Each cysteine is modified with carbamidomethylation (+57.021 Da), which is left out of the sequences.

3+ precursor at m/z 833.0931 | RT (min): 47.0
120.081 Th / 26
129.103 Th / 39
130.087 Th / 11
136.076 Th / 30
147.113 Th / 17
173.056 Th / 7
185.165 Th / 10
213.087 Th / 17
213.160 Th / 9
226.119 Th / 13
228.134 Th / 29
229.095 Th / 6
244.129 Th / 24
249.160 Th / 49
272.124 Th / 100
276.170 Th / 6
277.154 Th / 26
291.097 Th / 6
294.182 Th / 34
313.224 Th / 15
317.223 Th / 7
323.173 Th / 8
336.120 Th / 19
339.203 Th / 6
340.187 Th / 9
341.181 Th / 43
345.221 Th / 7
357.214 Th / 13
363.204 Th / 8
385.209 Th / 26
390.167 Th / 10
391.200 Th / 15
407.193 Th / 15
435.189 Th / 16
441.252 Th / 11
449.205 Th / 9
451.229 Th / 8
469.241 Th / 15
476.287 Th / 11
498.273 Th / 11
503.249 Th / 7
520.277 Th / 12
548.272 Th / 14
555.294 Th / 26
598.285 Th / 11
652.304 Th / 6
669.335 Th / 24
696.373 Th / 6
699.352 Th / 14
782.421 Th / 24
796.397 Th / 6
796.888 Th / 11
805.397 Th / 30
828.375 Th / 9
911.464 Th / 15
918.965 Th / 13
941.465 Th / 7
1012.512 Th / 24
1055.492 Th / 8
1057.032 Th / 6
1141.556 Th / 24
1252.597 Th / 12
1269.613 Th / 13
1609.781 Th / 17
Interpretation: GDVIYIGGLPDKQETELNGGFFK (very high, 99%)
Modifications: none
Theoretical neutral mass: 2496.2537 Da
Error: +1.5 ppm
Backbone bonds with an ion: 18 of 22
What each peak is:
120.081 Th / 26 <Imm-F>
129.103 Th / 39 <y1-H2O>
130.087 Th / 11 <y1-NH3>
136.076 Th / 30 <Imm-Y>
147.113 Th / 17 <y1>
173.056 Th / 7 <b2>
185.165 Th / 10 <internal VI-CO>
213.087 Th / 17 <internal PD>
213.160 Th / 9 <internal VI>
226.119 Th / 13 <?>
228.134 Th / 29 <internal LN>
229.095 Th / 6 <internal NGG>
244.129 Th / 24 <a3>
249.160 Th / 49 <?>
272.124 Th / 100 <b3>
276.170 Th / 6 <y2-H2O>
277.154 Th / 26 <y2-NH3>
291.097 Th / 6 <?>
294.182 Th / 34 <y2>
313.224 Th / 15 <?>
317.223 Th / 7 <?>
323.173 Th / 8 <?>
336.120 Th / 19 <?>
339.203 Th / 6 <?>
340.187 Th / 9 <?>
341.181 Th / 43 <internal PDK>
345.221 Th / 7 <?>
357.214 Th / 13 <a4>
363.204 Th / 8 <?>
385.209 Th / 26 <b4>
390.167 Th / 10 <?>
391.200 Th / 15 <internal YIGG>
407.193 Th / 15 <?>
435.189 Th / 16 <?>
441.252 Th / 11 <y3>
449.205 Th / 9 <?>
451.229 Th / 8 <?>
469.241 Th / 15 <internal PDKQ>
476.287 Th / 11 <?>
498.273 Th / 11 <y4>
503.249 Th / 7 <?>
520.277 Th / 12 <a5>
548.272 Th / 14 <b5>
555.294 Th / 26 <y5>
598.285 Th / 11 <internal PDKQE>
652.304 Th / 6 <y6-NH3>
669.335 Th / 24 <y6>
696.373 Th / 6 <?>
699.352 Th / 14 <y12++>
782.421 Th / 24 <y7>
796.397 Th / 6 <y14-H2O++>
796.888 Th / 11 <y14-NH3++>
805.397 Th / 30 <y14++>
828.375 Th / 9 <?>
911.464 Th / 15 <y8>
918.965 Th / 13 <y17++>
941.465 Th / 7 <?>
1012.512 Th / 24 <y9>
1055.492 Th / 8 <?>
1057.032 Th / 6 <y19++>
1141.556 Th / 24 <y10>
1252.597 Th / 12 <y11-NH3>
1269.613 Th / 13 <y11>
1609.781 Th / 17 <y14>

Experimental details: Sample details: run type: standard. Dissociation method: HCD. No biological sample was used; the peptides were synthesised.